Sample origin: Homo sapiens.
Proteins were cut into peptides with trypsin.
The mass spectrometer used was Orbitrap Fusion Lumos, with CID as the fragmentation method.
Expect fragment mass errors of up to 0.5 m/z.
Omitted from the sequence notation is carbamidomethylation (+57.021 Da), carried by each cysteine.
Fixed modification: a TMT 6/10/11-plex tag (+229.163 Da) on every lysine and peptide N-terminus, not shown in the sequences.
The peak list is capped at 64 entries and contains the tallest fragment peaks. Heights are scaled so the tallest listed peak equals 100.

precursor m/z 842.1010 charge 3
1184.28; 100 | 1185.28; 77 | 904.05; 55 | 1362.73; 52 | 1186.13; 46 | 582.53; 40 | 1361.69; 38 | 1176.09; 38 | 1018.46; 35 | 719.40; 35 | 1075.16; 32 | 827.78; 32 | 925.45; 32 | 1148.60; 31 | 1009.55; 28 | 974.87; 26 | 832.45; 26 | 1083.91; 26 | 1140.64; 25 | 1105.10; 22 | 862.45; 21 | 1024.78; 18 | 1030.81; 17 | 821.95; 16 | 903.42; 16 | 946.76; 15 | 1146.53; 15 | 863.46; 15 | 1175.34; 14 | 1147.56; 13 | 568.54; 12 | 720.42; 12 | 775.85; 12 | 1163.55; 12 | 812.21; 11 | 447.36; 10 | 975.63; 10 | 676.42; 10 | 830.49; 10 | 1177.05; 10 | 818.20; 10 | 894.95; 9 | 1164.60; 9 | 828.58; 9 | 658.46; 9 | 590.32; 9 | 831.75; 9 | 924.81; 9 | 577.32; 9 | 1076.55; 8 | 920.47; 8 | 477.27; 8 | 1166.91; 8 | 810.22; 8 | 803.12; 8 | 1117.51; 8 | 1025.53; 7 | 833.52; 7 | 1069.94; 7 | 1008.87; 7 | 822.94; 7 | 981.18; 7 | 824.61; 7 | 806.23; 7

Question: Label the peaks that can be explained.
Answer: 577.32 is y5 | 676.42 is y6 +V | 862.45 is y7 +W | 1076.55 is y9 +TI | 803.12 is y14^2+ | 1024.78 is y18^2+ | 477.27 is b2 +SC | 590.32 is b3 +L | 719.40 is b4 +E | 920.47 is b6 +NS | 775.85 is b12^2+ | 925.45 is b14^2+ +IW | 974.87 is b15^2+ +V | 1018.46 is b16^2+ +S | 1083.91 is b17^2+ +M | 1176.09 is b19^2+ +LA | 658.46 is y6-H2O | 1008.87 is b16-H2O^2+ | 582.53 is y10^2+ or b8^2+ | 903.42 is y16^2+ or b6-NH3 | 1146.53 is b8-NH3 or y10-NH3 | 1163.55 is b8 or y10 | 1361.69 is y12 or b10 | 720.42 is b4 isotope | 863.46 is y7 isotope

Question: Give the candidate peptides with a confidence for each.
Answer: SCLENSSRPTSTIWVSMLAR
Confidence: 99%